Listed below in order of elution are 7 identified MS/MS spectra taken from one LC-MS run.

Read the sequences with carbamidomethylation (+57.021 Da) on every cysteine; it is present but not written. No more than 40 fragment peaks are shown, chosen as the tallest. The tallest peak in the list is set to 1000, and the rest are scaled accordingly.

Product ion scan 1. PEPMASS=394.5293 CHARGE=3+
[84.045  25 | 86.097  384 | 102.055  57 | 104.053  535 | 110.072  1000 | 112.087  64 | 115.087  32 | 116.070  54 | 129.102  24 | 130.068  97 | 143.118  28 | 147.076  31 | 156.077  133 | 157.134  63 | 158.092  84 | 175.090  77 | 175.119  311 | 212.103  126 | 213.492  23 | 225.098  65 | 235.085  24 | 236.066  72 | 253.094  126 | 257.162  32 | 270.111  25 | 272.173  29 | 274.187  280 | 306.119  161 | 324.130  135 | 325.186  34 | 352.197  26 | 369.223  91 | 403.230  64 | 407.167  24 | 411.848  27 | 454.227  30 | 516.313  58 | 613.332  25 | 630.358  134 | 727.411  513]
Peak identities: 175.119 y1; 274.187 y2; 403.230 y3; 516.313 y4; 630.358 y5; 727.411 y6; 158.092 y1-NH3; 257.162 y2-NH3; 613.332 y5-NH3; 175.090 a2; 212.103 int(PN); 225.098 int(DH-CO); 253.094 int(DH); 324.130 int(ADH); 325.186 int(PNI); 454.227 int(PNIE); 84.045 E-H2O immonium; 86.097 L/I immonium; 102.055 E immonium; 104.053 M immonium; 110.072 H immonium; 112.087 R-NH3 immonium
Suggested sequence: MADHPNIEVR 0.99
Bond coverage: 6 of 9

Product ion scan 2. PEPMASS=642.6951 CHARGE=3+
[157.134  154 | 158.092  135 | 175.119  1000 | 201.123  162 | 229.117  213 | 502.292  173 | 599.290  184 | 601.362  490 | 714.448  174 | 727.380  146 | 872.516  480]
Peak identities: 175.119 y1; 502.292 y4; 601.362 y5; 714.448 y6; 872.516 y8; 599.290 b6; 727.380 b7; 158.092 a3; 201.123 int(VE-CO); 229.117 int(VE)
Suggested sequence: AGGRQEKVEVGTIVVLDR 0.90
Bond coverage: 7 of 17

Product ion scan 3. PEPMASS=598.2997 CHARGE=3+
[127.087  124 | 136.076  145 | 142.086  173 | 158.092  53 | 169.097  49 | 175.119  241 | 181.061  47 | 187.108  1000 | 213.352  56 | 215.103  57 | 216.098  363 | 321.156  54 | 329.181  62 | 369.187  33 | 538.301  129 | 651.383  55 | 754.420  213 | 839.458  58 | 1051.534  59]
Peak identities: 175.119 y1; 538.301 y4; 651.383 y5; 839.458 y7; 1051.534 y9; 215.103 b2; 158.092 y1-NH3; 321.156 y2-NH3; 187.108 a2; 369.187 int(DRP); 136.076 Y immonium
Suggested sequence: DVQQDRPDSTLSLYR 0.90
Bond coverage: 6 of 14

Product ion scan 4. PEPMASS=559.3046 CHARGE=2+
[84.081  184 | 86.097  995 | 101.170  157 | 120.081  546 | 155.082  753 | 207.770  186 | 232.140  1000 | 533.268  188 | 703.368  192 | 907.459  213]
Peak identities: 232.140 y2; 533.268 y5; 703.368 y7; 907.459 y9; 155.082 int(PG); 86.097 L/I immonium; 120.081 F immonium
Suggested sequence: LPGFGLSVDGR 0.90
Bond coverage: 4 of 10

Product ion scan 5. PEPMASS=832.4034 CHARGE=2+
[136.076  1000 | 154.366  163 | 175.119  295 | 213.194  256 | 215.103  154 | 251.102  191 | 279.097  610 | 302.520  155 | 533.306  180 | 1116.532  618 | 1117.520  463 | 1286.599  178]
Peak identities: 175.119 y1; 533.306 y4; 1116.532 y9; 279.097 b2; 251.102 a2; 215.103 int(DV); 136.076 Y immonium
Suggested sequence: YDVGLSSFFDTKER 0.90
Bond coverage: 4 of 13

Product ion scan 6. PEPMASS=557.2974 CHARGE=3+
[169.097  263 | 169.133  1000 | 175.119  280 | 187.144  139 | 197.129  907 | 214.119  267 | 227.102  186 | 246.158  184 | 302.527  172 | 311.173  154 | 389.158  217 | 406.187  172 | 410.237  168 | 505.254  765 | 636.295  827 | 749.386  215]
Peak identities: 175.119 y1; 246.158 y2; 406.187 y3; 505.254 y4; 636.295 y5; 749.386 y6; 214.119 b2; 311.173 b3; 410.237 b4; 389.158 y3-NH3; 169.133 int(PV-CO); 197.129 int(PV); 227.102 int(PE)
Suggested sequence: VNPVIPEATLMVCAR 0.99
Bond coverage: 9 of 14

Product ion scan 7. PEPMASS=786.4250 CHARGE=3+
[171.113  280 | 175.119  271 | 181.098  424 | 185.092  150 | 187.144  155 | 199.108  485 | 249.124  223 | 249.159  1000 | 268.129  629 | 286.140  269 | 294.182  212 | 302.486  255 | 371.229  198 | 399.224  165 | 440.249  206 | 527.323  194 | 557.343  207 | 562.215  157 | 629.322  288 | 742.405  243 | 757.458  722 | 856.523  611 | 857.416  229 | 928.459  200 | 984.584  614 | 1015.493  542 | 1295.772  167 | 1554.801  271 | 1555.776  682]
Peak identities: 175.119 y1; 629.322 y5; 742.405 y6; 857.416 y7; 928.459 y8; 1015.493 y9; 1554.801 y14; 249.159 a2; 268.129 int(PST-H2O); 286.140 int(PST); 399.224 int(PSTI); 527.323 int(PSTIK)
Suggested sequence: IYPSTIKPLTDISADLMSHVR 0.90
Bond coverage: 7 of 20

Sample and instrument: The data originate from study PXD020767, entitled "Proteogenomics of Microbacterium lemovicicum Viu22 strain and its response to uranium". This sample is of Microbacterium sp. LEw-1055 origin. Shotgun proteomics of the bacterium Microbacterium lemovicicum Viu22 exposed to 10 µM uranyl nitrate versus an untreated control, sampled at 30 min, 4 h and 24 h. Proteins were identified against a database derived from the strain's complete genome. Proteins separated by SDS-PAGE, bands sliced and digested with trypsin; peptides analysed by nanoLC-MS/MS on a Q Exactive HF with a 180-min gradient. Sample details: strain: Viu22. enzyme=trypsin. The mass spectrometer was Q Exactive HF.